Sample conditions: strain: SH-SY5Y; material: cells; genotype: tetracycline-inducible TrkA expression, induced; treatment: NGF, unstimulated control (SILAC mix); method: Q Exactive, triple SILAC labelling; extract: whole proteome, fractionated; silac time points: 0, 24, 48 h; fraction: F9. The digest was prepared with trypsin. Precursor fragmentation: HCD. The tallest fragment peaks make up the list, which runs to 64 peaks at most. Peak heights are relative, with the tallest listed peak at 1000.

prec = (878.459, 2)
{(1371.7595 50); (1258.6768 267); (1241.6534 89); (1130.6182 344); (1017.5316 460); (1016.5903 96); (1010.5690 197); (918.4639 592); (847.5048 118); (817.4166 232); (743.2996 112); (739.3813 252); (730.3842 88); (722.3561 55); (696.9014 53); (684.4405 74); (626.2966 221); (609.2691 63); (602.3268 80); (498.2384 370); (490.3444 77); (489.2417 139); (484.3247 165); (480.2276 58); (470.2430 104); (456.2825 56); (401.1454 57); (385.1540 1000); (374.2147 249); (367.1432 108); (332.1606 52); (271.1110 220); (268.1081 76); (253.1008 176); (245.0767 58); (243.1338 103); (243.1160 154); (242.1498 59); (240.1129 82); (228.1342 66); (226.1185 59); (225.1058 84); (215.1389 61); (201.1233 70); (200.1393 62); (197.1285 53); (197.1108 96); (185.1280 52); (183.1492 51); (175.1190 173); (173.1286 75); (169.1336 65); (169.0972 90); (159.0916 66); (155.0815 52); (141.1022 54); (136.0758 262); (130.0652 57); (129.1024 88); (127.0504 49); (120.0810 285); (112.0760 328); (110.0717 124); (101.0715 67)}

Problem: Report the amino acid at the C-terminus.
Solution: R (arginine).

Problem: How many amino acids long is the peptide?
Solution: The peptide has 15 residues.

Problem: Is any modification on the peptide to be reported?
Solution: Yes, the peptide is modified: acetylation on the N-terminus.

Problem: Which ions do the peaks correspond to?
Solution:
mz,ion
175.12,y1
374.21,y3
489.24,y4
602.33,y5
730.38,y6
817.42,y7
918.46,y8
1017.53,y9
1130.62,y10
1258.68,y11
1371.76,y12
271.11,b2
385.15,b3
498.24,b4
626.30,b5
739.38,b6
1241.65,y11-NH3
253.10,b2-H2O
367.14,b3-H2O
480.23,b4-H2O
609.27,b5-NH3
722.36,b6-NH3
112.08,a1
243.12,a2
470.24,a4
173.13,VT-CO internal
200.14,NI-CO internal
201.12,VT internal
228.13,NI internal
242.15,IQ internal
101.07,immonium Q

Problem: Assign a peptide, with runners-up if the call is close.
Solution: [Acetyl]-PMNIQLVTSQIDAQR
Confidence: secure

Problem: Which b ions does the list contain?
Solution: b2, b3, b4, b5 and b6.